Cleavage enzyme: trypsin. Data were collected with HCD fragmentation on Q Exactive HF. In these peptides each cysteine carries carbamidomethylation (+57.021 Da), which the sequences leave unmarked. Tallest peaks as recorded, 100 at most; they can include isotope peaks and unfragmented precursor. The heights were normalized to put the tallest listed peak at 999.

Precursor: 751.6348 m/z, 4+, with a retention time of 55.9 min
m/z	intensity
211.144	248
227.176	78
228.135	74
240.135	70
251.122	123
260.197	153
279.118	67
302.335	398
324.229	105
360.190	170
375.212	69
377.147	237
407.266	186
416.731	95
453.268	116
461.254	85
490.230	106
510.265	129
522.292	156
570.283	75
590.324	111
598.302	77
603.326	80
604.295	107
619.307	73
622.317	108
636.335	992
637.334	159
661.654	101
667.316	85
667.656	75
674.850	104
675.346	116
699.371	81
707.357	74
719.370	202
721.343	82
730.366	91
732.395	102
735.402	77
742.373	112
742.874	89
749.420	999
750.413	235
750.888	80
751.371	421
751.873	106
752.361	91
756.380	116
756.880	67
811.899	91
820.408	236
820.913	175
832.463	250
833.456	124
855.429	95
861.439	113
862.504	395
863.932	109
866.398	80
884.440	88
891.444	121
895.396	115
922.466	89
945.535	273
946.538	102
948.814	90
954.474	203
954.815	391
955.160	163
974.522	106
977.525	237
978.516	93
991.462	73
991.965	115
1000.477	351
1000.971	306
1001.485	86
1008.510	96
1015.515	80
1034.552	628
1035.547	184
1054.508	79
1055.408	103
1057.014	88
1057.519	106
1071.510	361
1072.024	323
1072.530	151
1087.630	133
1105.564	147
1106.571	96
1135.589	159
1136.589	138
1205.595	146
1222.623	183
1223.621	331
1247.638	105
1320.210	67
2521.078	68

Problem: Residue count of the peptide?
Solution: 26 residues.

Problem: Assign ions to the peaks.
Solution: 260.197 (y2), 407.266 (y3), 522.292 (y4), 636.335 (y5), 749.420 (y6), 375.212 (y6^2), 862.504 (y7), 977.525 (y8), 1034.552 (y9), 1135.589 (y10), 1222.623 (y11), 1015.515 (y17^2), 884.440 (y22^3), 954.474 (y24^3), 240.135 (b3), 732.395 (b7), 861.439 (b8), 974.522 (b9), 1087.630 (b10), 1247.638 (b11), 891.444 (b15^2), 1071.510 (b19^2), 619.307 (y5-NH3), 1205.595 (y11-NH3), 833.456 (a8), 946.538 (a9), 211.144 (PL internal), 227.176 (LL internal), 228.135 (IN internal), 324.229 (PLL internal), 377.147 (NDF internal), 453.268 (PLLE internal), 490.230 (INDF internal), 719.370 (PLLEHE internal), 637.334 (y5 13C), 954.815 (y24^3 13C), 1035.547 (y9 13C), 1136.589 (y10 13C)

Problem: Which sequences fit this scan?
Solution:
1) AAPLLEHELLCKDYQSTGDLINDFLK (confidence 99%)

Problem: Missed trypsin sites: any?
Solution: 1, located after K12.

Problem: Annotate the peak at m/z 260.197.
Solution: The ion y2 gives the peak at m/z 260.197; it corresponds to the last 2 residues (LK), charge 1+.

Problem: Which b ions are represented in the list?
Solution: b3, b7, b8, b9, b10, b11, b15 and b19.

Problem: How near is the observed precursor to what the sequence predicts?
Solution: Theoretical m/z = 751.6338, thus error = +1.4 ppm.